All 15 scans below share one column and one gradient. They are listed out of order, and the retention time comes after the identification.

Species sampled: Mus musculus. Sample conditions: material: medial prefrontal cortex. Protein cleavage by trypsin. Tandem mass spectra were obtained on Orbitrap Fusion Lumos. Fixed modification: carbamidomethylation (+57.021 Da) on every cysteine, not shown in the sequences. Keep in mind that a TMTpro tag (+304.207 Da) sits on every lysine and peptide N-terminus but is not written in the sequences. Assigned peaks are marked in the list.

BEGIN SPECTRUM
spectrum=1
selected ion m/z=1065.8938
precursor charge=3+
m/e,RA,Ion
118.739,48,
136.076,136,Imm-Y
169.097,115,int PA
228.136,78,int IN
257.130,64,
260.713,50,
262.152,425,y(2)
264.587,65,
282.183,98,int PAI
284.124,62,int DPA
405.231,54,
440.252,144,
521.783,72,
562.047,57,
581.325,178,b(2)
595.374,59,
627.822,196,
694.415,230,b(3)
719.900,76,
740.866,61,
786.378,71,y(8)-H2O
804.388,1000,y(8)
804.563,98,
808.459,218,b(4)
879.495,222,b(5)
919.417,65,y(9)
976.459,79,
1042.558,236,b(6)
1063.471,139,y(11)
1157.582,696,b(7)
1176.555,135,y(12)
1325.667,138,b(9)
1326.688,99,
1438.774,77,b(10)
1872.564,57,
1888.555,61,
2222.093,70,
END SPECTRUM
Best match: FEINAYDPAIVQQLILSGDPSSGVDSR [almost certain, 99%]
Retention time: 58.9 min

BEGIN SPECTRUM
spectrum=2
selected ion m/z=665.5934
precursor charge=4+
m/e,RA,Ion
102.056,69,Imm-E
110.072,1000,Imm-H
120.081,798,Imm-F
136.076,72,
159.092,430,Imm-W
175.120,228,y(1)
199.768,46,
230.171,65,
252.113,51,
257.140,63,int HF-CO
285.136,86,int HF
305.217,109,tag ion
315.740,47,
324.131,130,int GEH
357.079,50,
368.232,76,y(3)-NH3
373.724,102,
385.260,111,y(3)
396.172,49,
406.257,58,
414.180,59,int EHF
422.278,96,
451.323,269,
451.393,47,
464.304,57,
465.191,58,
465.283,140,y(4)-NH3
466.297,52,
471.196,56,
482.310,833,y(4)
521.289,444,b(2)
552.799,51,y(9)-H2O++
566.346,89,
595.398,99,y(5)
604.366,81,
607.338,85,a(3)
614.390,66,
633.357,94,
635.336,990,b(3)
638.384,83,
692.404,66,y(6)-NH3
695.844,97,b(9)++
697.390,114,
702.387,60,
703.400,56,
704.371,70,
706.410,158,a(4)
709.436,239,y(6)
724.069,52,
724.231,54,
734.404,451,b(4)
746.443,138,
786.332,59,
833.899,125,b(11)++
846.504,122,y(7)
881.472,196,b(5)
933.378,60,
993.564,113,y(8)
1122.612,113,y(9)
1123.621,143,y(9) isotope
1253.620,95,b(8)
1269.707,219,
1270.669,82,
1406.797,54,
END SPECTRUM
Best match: TDNVFWGEHFEFHNLPPLR [almost certain, 99%]
Retention time: 48.1 min

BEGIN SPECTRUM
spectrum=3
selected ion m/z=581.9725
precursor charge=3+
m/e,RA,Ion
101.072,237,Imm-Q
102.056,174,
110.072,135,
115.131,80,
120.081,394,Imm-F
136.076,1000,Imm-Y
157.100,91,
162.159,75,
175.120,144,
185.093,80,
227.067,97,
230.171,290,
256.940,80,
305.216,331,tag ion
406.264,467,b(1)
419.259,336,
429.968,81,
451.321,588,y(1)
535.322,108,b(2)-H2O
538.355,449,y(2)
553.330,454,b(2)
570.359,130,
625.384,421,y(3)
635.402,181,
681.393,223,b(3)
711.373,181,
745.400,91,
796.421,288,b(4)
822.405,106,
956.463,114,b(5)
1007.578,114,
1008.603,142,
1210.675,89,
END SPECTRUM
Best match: TFQDCYSSK [almost certain, 99%]
Retention time: 30.8 min

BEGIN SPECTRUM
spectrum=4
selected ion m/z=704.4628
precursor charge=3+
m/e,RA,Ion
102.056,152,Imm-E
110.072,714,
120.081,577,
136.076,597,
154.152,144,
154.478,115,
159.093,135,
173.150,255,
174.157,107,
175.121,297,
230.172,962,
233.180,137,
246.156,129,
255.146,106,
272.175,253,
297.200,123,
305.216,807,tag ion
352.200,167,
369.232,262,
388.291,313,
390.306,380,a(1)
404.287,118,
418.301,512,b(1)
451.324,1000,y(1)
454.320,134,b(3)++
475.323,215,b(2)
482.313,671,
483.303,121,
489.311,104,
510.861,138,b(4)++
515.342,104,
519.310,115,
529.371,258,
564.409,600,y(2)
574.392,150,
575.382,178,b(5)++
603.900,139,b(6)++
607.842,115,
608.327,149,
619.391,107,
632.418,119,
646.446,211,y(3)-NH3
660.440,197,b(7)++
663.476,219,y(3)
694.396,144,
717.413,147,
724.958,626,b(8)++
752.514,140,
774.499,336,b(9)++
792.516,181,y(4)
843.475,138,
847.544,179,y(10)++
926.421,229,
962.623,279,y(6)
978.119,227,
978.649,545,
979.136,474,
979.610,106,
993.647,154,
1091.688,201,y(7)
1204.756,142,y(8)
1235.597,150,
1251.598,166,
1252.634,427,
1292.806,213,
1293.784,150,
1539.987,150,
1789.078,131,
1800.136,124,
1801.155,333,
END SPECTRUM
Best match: IGKIEGLEVLK [almost certain, 99%]
Retention time: 46.1 min

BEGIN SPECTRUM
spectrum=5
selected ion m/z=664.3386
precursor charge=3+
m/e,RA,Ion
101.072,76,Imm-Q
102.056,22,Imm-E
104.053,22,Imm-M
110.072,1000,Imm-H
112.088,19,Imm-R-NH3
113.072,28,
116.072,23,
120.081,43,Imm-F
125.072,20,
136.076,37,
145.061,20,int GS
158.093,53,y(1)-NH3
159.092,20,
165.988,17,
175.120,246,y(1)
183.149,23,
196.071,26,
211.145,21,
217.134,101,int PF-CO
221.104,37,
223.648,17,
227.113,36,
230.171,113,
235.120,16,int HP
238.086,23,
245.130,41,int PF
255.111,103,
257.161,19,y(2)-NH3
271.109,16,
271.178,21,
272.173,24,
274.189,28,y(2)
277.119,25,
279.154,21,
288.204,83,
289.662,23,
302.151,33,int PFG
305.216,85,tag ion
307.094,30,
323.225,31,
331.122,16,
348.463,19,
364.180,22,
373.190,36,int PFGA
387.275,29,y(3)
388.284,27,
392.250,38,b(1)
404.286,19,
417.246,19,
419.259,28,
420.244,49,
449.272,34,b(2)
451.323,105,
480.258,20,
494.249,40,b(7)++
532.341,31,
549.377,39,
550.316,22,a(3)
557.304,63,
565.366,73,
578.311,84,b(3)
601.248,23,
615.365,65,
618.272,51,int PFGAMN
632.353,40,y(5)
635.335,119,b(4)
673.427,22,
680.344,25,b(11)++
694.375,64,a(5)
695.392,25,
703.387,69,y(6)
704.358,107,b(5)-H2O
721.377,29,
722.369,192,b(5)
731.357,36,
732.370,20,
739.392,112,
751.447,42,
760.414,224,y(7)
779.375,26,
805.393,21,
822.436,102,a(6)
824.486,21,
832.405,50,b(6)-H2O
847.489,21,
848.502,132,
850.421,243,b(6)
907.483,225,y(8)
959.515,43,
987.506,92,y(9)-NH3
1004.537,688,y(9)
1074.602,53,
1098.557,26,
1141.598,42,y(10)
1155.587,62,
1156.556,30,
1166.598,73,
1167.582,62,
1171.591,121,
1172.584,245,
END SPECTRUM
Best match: SGEGSQHPFGAMNIVR [highly likely, 90%]
Retention time: 32.1 min

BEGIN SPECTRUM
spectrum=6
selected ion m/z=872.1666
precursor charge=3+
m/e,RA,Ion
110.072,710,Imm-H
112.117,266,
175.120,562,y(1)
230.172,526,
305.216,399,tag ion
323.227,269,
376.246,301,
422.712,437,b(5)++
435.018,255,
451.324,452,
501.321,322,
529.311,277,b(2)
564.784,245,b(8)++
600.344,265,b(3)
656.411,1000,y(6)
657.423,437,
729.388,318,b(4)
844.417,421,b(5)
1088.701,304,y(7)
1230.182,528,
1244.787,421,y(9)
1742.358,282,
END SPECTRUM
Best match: SHAEDLGNLEGVKPAVLTR [almost certain, 99%]
Retention time: 36.6 min

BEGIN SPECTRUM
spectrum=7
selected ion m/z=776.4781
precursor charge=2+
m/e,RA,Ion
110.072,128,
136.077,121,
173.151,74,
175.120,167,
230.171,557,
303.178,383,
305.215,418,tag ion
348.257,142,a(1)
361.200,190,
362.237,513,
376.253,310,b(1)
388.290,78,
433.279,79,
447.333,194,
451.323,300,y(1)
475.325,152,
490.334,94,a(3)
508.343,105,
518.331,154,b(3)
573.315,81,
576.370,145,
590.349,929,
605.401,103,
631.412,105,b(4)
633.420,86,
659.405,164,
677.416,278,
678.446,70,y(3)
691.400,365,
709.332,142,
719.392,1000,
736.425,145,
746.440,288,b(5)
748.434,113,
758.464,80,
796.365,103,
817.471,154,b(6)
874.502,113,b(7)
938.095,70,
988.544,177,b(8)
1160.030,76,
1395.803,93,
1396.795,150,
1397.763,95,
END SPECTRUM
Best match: AAALDAGNIK [almost certain, 99%]
Retention time: 33.2 min

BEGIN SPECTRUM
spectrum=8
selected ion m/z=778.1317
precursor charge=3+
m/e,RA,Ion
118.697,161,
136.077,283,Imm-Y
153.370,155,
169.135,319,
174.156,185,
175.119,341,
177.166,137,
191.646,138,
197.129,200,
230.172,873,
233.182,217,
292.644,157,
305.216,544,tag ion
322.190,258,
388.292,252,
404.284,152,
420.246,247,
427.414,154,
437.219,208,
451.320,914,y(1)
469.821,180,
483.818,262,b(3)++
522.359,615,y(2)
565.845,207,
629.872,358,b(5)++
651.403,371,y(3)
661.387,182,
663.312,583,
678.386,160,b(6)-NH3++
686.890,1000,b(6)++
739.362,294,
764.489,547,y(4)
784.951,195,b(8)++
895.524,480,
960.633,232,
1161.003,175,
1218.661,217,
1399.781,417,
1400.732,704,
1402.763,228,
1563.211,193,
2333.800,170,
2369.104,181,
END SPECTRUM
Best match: KTQYENPVLEAK [almost certain, 99%]
Retention time: 32.6 min

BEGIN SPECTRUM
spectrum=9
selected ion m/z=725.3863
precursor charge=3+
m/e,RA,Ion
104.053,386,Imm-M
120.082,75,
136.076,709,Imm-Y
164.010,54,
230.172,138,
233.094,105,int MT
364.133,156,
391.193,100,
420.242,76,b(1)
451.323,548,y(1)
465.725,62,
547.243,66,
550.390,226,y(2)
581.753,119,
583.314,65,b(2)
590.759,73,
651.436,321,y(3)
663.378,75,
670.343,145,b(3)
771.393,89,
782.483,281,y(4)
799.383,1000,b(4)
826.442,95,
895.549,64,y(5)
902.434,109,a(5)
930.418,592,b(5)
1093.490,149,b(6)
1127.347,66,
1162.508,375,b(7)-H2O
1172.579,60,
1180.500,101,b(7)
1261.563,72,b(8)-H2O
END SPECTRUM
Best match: DYSEMYSVIMTVK [almost certain, 99%]
Retention time: 56.8 min

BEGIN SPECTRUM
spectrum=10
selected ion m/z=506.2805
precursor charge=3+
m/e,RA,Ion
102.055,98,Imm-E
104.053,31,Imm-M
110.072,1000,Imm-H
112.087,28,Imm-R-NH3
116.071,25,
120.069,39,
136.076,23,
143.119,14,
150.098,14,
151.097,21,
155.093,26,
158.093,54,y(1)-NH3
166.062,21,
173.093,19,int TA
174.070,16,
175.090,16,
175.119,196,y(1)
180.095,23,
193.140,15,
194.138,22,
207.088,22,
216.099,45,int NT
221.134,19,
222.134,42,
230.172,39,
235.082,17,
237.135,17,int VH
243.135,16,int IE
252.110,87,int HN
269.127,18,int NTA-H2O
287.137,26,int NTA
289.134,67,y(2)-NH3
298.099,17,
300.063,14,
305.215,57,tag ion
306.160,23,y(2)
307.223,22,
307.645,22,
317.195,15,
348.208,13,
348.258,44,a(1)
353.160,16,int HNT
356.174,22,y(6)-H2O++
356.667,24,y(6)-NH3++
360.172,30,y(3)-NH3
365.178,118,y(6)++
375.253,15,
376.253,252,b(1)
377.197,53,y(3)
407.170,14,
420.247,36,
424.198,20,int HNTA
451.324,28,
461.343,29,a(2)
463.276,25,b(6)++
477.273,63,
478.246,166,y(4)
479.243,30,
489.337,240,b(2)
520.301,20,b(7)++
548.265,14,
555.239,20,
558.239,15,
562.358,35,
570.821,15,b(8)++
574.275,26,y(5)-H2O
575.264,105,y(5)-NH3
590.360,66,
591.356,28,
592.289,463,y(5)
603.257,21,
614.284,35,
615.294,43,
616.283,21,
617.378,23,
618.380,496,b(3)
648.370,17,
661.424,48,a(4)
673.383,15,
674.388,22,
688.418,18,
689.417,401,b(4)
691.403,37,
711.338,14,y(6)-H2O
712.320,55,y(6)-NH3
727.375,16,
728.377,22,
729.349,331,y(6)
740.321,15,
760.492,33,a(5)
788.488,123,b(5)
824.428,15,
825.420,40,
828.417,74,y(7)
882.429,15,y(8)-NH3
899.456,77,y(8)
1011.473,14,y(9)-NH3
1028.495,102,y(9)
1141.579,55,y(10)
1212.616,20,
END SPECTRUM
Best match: AIEAVHNTAMR [almost certain, 99%]
Retention time: 24.9 min

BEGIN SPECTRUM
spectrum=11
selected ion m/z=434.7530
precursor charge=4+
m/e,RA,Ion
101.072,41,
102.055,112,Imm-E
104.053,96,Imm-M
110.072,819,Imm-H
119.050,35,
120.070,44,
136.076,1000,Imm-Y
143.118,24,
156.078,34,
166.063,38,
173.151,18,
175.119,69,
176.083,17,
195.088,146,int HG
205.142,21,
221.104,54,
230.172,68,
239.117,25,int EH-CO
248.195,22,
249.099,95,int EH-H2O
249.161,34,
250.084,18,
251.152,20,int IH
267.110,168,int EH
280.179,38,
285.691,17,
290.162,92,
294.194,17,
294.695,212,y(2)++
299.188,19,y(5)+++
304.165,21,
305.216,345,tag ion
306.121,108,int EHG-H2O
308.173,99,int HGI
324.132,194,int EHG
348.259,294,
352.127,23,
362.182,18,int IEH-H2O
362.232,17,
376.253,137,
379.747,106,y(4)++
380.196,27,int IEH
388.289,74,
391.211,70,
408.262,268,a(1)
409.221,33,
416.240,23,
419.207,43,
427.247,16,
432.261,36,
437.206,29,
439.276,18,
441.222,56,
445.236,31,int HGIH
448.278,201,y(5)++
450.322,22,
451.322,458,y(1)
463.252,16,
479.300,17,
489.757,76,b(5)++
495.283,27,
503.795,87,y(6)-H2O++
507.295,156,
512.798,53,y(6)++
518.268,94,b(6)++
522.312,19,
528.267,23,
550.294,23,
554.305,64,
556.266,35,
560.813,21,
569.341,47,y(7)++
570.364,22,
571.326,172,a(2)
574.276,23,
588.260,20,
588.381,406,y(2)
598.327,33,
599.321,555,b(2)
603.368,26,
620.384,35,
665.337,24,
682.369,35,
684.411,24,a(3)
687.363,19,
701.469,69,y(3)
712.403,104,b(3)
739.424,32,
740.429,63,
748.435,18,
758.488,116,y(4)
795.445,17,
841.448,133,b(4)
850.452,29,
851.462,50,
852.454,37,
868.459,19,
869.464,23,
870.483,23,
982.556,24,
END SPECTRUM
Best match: MYIEHGIHK [almost certain, 99%]
Retention time: 27.4 min

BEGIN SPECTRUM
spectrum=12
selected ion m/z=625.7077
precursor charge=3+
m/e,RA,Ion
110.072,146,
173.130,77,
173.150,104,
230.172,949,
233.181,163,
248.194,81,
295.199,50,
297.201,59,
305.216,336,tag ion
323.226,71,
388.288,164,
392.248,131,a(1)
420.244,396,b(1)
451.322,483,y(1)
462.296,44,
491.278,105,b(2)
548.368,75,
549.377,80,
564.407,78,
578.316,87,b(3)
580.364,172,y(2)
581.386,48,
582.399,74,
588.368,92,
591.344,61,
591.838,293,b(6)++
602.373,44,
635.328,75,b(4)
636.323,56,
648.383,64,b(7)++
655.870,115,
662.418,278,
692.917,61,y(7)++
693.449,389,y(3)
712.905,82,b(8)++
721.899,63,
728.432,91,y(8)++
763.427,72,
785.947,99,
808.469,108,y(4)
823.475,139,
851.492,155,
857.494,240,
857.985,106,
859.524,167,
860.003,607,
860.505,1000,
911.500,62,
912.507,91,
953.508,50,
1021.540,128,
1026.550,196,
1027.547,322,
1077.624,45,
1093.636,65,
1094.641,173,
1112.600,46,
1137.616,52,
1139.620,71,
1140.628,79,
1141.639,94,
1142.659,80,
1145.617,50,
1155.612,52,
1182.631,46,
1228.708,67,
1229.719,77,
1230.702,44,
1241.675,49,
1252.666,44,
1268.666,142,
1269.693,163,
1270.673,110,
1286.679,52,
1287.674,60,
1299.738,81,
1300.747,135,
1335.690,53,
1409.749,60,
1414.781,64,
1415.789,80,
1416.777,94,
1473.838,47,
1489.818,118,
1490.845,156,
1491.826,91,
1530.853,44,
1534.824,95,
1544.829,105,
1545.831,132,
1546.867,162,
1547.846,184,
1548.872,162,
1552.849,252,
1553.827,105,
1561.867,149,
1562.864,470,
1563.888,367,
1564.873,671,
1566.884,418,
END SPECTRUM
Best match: DASGKDIEK [almost certain, 99%]
Retention time: 24.6 min

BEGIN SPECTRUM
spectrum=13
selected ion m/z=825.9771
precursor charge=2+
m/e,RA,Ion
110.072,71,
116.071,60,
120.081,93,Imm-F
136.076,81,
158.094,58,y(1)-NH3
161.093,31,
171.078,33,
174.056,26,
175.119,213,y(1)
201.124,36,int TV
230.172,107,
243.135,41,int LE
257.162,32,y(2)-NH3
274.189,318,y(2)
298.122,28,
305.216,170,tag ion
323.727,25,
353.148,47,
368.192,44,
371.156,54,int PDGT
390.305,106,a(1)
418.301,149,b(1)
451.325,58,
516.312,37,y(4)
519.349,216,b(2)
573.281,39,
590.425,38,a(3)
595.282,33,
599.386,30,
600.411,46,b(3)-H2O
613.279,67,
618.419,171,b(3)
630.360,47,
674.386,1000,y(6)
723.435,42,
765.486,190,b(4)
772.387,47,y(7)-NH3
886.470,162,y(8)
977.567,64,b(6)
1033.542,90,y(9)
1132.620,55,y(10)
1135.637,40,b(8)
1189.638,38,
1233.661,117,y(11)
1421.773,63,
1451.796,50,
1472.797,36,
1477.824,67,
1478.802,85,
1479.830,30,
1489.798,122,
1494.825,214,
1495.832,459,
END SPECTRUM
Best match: LTVFPDGTLEVR [almost certain, 99%]
Retention time: 48.1 min

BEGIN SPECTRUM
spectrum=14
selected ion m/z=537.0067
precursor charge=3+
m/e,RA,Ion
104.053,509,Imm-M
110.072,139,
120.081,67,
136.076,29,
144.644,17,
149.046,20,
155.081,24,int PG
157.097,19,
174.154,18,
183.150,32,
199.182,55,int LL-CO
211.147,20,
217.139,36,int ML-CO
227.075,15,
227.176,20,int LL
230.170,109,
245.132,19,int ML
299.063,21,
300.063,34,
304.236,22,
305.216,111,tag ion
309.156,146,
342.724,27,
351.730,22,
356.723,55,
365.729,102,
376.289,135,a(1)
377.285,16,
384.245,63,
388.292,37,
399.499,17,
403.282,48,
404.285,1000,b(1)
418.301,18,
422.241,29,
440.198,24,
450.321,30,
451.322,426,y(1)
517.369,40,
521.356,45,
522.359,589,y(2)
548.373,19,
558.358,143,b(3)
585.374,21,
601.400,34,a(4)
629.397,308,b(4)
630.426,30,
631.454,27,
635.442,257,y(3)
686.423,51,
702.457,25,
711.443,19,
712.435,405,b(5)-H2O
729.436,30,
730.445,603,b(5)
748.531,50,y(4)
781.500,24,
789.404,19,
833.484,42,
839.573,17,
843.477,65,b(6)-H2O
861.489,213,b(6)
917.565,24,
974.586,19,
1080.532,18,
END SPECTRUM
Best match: VPGATMLLAK [almost certain, 99%]
Retention time: 45.7 min

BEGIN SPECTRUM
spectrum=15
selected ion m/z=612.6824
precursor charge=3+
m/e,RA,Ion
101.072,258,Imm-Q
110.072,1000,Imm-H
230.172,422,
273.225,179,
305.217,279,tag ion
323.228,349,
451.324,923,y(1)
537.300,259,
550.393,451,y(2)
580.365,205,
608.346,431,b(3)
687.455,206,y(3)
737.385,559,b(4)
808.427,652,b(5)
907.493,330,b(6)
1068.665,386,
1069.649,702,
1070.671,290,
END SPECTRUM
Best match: TMAEAVQNHVK [almost certain, 99%]
Retention time: 28.4 min